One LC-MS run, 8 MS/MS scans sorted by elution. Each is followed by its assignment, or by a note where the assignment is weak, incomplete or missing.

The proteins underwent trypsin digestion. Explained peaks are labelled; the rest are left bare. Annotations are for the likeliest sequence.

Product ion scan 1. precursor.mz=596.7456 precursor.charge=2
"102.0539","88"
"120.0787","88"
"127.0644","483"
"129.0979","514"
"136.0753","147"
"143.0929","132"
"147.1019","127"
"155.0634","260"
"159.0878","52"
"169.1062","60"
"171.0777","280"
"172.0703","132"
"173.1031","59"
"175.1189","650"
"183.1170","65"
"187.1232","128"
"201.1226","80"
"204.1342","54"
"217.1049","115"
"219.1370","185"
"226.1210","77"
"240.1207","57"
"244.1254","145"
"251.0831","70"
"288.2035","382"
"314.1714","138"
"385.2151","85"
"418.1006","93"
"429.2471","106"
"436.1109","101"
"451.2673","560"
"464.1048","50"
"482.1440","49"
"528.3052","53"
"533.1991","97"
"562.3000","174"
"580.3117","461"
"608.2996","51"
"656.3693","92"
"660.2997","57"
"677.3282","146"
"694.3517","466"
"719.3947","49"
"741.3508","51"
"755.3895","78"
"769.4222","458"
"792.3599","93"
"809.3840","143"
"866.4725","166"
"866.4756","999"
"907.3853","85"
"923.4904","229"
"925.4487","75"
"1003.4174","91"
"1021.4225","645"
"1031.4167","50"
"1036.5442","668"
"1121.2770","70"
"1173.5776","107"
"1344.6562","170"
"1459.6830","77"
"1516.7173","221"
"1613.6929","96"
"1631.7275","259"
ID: no peptide assigned
Neutral mass: 1191.477 Da

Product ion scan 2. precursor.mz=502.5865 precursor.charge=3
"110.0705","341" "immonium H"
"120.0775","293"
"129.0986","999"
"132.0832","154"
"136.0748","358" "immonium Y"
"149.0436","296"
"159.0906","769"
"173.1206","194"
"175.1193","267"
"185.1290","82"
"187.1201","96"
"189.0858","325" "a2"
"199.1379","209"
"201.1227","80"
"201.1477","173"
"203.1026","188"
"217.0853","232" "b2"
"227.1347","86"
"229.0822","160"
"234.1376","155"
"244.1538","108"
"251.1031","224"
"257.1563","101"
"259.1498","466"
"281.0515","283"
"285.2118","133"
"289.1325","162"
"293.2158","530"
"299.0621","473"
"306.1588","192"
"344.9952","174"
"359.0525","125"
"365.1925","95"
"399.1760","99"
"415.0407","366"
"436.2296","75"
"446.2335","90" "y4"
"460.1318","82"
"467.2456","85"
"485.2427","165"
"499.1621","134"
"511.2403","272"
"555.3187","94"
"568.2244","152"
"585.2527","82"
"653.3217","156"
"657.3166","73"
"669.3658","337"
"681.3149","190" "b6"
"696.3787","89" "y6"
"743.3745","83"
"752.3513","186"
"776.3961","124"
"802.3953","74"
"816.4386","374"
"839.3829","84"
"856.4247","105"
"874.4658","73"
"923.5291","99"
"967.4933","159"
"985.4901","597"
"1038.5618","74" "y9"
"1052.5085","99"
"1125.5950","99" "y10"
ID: SEYSLTQHLANNK at M+1 (weak)
Neutral mass: 1504.738 Da (M+1 peak)

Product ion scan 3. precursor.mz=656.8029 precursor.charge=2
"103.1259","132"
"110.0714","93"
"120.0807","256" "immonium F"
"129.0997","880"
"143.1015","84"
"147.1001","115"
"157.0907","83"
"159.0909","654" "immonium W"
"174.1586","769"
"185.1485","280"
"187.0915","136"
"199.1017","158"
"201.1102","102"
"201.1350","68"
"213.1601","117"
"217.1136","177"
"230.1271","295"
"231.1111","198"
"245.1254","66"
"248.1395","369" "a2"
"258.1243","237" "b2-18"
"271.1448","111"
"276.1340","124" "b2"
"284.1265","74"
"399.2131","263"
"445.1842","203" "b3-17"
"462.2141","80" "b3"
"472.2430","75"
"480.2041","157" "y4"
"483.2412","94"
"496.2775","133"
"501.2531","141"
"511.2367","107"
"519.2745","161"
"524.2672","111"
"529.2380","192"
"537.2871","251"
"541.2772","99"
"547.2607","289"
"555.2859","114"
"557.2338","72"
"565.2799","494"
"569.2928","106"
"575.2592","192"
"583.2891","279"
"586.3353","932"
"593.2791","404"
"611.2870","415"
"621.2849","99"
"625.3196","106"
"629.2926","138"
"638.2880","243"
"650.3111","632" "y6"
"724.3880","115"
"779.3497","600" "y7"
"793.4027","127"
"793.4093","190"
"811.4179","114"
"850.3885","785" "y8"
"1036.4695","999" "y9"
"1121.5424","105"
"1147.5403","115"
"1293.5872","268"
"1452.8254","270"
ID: QFWAEGICAMR at M+1 (very strong)
Cleavages seen: 5 of 10
Neutral mass: 1311.591 Da (M+1 peak)
Order taken from the database: Q1-F2, G6-I7, C8-R11

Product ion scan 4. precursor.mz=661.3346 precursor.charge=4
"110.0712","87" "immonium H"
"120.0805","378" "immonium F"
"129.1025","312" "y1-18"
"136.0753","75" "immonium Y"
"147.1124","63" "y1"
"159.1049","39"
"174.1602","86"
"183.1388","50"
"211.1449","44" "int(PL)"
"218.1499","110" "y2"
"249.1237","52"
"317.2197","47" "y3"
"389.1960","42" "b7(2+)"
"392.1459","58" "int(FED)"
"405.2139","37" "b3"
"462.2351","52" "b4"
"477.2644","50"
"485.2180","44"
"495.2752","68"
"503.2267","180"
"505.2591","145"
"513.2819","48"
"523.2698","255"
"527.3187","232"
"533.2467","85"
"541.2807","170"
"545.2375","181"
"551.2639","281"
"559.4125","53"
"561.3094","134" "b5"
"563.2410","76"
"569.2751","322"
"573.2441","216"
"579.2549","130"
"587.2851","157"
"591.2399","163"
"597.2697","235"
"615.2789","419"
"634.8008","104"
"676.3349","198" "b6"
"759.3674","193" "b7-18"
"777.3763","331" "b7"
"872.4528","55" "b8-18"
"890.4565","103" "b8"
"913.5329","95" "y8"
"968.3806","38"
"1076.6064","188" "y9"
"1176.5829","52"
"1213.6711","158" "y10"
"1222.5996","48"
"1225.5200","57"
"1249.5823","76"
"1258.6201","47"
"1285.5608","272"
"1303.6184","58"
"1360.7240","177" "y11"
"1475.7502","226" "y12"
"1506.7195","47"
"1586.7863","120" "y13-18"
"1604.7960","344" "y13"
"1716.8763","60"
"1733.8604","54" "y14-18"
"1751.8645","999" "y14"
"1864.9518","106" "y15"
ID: KEFGVDTIFEDFHYEEKPLVAK at M+1 (very strong)
Cleavages seen: 15 of 21
Neutral mass: 2641.309 Da (M+1 peak)
Order taken from the database: K1-F3, E15-L19

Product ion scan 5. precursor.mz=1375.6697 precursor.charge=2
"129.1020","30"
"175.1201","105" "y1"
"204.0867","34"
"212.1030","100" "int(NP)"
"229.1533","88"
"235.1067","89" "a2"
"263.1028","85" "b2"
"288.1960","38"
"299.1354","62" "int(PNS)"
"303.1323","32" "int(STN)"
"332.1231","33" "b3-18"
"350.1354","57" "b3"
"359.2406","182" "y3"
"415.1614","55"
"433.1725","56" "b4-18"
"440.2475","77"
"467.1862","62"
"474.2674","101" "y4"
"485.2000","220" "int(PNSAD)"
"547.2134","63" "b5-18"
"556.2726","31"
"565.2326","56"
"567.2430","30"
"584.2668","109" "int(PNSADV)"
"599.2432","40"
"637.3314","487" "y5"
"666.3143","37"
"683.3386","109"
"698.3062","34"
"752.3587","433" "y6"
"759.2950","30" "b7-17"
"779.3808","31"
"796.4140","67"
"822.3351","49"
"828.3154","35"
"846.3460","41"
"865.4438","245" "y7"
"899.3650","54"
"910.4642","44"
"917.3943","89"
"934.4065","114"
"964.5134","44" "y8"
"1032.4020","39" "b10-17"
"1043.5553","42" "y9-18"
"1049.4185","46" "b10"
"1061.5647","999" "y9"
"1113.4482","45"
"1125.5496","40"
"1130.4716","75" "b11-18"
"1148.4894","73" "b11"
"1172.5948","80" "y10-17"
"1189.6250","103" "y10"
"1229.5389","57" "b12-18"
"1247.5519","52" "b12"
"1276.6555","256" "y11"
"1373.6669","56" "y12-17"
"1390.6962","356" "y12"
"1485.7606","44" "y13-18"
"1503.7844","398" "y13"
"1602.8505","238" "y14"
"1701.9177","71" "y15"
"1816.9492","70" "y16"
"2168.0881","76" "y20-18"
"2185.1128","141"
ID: DFSTNPNSADVVLNSQPVLN(deam)YDALR (very strong)
Cleavages seen: 17 of 24
Neutral mass: 2749.325 Da
Order taken from the database: D1-F2, T4-A9, A23-L24

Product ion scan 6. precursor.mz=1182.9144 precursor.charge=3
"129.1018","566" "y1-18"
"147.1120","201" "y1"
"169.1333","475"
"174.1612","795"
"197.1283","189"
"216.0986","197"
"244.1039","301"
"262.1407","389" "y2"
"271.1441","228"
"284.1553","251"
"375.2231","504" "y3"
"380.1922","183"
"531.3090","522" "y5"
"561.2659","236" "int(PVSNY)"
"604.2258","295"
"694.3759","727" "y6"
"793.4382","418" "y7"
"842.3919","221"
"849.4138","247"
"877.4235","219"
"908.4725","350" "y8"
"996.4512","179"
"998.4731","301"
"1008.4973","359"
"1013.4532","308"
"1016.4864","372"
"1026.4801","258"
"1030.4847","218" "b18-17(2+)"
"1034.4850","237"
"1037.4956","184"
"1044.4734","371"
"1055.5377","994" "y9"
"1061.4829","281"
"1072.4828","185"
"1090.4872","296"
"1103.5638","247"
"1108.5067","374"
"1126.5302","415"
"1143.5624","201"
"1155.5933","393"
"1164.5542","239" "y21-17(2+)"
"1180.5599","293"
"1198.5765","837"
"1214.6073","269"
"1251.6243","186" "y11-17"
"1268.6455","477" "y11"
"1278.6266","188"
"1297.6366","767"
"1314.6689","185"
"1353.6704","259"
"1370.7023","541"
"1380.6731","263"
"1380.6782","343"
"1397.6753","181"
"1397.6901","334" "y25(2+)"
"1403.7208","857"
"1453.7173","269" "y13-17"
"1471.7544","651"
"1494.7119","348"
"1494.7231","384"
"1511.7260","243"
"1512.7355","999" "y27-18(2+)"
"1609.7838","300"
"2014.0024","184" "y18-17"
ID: EN(deam)LFFTHQLAVTNPVSNYTTNVFDVYGVIDK (very weak); alternatively ENLFFTHQLAVTNPVSN(deam)YTTNVFDVYGVIDK (very weak); alternatively ENLFFTHQLAVTN(deam)PVSNYTTNVFDVYGVIDK (very weak); alternatively ENLFFTHQLAVTNPVSNYTTN(deam)VFDVYGVIDK (very weak)
Neutral mass: 3545.721 Da

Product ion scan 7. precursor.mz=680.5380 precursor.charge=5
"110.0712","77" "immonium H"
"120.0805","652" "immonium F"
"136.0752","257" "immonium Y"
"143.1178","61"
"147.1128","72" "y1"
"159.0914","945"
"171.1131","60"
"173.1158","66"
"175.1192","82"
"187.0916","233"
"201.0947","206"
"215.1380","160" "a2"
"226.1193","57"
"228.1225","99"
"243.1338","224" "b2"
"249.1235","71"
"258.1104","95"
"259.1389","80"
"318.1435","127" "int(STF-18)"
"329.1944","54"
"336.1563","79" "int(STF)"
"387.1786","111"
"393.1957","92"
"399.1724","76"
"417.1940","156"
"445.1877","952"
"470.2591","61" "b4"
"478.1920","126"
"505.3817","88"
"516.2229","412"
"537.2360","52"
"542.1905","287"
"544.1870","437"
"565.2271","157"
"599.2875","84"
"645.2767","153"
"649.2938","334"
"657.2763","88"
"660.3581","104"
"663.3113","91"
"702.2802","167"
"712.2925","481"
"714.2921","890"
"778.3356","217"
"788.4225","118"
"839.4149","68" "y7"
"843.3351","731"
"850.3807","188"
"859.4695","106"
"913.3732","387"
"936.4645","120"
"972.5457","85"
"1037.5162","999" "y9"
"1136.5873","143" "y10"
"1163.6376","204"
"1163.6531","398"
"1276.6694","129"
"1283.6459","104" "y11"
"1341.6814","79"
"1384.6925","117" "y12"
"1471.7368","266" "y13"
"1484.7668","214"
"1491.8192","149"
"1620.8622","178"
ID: IELNIVDGFDHSYYFISTFVPTHAEFHAK at M+1 (strong)
Cleavages seen: 9 of 28
Neutral mass: 3397.654 Da (M+1 peak)
Order taken from the database: I1-E2, L3-N4, I5-I16, P21-T22, H23-A28

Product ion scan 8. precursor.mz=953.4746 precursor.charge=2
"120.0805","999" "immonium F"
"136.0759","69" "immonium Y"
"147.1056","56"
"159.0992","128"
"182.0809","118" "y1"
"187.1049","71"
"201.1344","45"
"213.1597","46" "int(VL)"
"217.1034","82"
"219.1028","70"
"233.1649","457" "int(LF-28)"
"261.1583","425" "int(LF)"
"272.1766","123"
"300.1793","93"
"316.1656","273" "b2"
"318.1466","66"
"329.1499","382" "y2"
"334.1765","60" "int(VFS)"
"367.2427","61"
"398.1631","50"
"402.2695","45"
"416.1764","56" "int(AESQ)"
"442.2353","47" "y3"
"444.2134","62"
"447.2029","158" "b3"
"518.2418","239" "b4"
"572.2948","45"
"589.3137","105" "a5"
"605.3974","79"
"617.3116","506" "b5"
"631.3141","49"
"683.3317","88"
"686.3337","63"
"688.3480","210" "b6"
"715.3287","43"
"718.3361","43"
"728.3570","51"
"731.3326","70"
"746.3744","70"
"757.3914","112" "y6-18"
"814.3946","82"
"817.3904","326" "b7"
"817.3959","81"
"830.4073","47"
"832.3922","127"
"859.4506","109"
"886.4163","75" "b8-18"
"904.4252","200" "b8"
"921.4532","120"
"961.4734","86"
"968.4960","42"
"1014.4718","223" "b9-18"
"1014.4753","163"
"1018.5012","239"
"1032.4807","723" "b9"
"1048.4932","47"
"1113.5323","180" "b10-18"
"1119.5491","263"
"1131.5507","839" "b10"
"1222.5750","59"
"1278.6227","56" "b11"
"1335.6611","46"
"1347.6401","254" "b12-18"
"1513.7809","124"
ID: W(ox)IMAVAESQVFSVLFY (moderate); alternatively WIM(ox)AVAESQVFSVLFY (very weak)
Neutral mass: 1904.935 Da